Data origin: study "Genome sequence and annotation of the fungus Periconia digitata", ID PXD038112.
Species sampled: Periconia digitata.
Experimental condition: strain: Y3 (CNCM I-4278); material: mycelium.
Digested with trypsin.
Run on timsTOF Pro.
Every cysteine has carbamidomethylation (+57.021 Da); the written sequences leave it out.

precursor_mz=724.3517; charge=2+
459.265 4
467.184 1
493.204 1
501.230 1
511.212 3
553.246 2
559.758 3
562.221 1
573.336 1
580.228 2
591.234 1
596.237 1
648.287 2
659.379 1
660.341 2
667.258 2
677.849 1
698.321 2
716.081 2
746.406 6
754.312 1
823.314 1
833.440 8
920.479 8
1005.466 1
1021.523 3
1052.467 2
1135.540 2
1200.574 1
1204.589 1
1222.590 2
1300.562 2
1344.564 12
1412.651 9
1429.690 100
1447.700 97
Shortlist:
  QPSNTSSSSLGGLGR - 90%
Mods: none; Mass error: -12.0 ppm; Explained intensity: 47%; Backbone bonds with an ion: 8 of 14; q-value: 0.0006; Order not fixed by the main ion series: S3-N4, S9-L10, G11-R15
Identified fragments: parent 1447.700 | y10 920.479 | y9 833.440 | y8 746.406 | y5 459.265 | y11 1021.523 | b5-NH3 511.212 | y14²⁺ 660.341 | y13 1222.590 | y13-H2O 1204.589 | y7 659.379